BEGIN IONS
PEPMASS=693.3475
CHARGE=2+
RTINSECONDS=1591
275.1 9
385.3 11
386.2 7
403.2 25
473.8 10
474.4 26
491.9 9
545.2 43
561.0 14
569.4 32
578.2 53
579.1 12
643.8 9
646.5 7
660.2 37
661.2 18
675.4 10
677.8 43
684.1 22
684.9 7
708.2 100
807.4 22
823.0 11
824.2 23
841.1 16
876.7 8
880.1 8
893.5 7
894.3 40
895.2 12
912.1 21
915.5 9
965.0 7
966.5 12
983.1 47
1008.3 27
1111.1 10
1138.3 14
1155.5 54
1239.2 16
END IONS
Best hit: VMFNSVYAAQQK - 99%
Modified residues: none
Chemical formula: C62H96N16O18S
Theoretical neutral mass: 1384.6809 Da
Intensity explained: 71%
Bonds covered: 11 of 11
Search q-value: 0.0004
Protein match: Phospho-2-dehydro-3-deoxyheptonate aldolase (C8U37_11281, A0A2T5IJ43)
Residues: 190-201
Measured neutral mass: 1384.680 Da
Peak annotations:
| m/z | ion |
|---|---|
| 708.2 | y6 |
| 1155.5 | y10 |
| 578.2 | y10^2 |
| 983.1 | b9 |
| 545.2 | y5 |
| 894.3 | y8 |
| 660.2 | b6-H2O |
| 569.4 | y10-H2O^2 |
| 1008.3 | y9 |
| 403.2 | y3 |
| 824.2 | b7-NH3 |
| 807.4 | y7 |
| 684.1 | precursor-H2O^2 |
| 912.1 | b8 |
| 1239.2 | b11 |
| 841.1 | b7 |
| 561.0 | b5-H2O |
| 491.9 | b4 |
| 275.1 | y2 |
| 643.8 | y11^2 |

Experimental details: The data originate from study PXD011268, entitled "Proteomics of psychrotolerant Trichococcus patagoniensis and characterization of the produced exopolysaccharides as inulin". The sample was taken from Trichococcus patagoniensis. Recorded for this sample: strain: DSM 18806T; material: cells; treatment: growth at 30 °C; extract: French press lysate, in-gel tryptic digest; fraction: gel slice b. Proteolysis: trypsin. Peptides were fragmented with CID and the spectra were recorded on LTQ Orbitrap. Fragment tolerance: 0.5 m/z.